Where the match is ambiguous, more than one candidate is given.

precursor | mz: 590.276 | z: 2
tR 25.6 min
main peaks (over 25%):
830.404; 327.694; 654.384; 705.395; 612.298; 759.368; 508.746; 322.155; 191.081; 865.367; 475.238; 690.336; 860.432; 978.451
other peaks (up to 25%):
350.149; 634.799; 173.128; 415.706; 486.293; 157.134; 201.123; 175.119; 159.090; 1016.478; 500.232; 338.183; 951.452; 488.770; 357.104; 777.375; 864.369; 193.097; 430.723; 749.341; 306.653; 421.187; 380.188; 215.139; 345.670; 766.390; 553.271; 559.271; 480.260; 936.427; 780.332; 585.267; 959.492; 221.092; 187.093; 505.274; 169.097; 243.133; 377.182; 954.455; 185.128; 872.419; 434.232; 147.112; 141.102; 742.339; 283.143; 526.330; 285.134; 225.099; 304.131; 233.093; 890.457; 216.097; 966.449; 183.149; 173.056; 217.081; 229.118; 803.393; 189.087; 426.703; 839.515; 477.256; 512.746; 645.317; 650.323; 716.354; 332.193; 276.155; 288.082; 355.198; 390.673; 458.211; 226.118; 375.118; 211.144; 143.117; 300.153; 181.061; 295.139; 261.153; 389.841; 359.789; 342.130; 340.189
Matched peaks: y1 175.119, y2 338.183, y3 475.238, y4 612.298, y4^2 306.653, y5 759.368, y5^2 380.188, y6 830.404, y6^2 415.706, y7 1016.478, y7^2 508.746, b2 350.149, b3 421.187, y3-NH3 458.211, y5-NH3 742.339, y7-NH3^2 500.232, a2 322.155, Imm-W 159.090
Likeliest peptide: YWAFHHYR
Confidence in the match: 99%
Backbone bonds with an ion: 7 of 7 | Observed mass: 1178.537 Da | Residues the ladder does not order: none

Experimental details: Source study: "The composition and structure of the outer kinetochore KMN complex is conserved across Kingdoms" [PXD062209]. The sample derives from Arabidopsis thaliana. Sample details: material: cell suspension culture; extract: GSrhino affinity purification, on-bead digest. enzyme=trypsin. Which instrument? Q Exactive.